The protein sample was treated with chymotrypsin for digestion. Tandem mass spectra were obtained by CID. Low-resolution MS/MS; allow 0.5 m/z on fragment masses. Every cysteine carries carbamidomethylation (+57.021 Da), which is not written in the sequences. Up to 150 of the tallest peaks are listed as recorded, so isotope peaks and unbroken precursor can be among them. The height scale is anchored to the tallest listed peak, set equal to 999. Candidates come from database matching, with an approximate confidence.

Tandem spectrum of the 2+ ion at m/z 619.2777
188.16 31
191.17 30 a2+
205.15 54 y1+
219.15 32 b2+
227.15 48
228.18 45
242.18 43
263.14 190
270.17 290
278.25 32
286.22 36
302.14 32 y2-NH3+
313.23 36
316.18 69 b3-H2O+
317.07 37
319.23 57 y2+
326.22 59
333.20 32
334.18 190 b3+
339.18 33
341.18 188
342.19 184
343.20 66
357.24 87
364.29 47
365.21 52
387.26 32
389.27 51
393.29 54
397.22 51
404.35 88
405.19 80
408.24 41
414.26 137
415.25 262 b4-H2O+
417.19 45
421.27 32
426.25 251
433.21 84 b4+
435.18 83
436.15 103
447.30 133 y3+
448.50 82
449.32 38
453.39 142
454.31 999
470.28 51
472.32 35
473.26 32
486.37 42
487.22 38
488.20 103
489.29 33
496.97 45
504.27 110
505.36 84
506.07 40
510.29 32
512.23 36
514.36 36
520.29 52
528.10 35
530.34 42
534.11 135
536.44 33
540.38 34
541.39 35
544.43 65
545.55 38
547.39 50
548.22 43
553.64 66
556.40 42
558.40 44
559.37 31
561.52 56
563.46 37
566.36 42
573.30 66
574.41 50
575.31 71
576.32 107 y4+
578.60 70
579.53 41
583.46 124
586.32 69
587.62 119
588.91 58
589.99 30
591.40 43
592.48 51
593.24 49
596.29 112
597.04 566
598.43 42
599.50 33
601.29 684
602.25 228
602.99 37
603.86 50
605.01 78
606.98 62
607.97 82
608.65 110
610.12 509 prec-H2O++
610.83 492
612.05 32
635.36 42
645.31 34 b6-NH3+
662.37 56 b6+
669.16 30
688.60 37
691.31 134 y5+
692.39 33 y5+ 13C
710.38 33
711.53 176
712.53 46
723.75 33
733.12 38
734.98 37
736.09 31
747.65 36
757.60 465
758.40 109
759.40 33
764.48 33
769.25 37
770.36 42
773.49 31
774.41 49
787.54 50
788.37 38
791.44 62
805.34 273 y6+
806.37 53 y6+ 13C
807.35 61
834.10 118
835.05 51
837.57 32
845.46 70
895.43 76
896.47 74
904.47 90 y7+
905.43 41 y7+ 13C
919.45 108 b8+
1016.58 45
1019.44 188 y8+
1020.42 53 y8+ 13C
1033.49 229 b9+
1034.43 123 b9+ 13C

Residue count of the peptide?
Length: 10 residues.

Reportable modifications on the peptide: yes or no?
No reportable modification.

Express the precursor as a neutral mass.
It is 1236.541 Da, since (m/z − 1.00728) × 2 gives that value.

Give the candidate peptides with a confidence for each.
1. AFDVNDEKNW | 0.99

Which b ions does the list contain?
b2, b3, b4, b6, b8 and b9.

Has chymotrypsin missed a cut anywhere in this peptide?
Yes, 1; the enzyme did not cut after F2.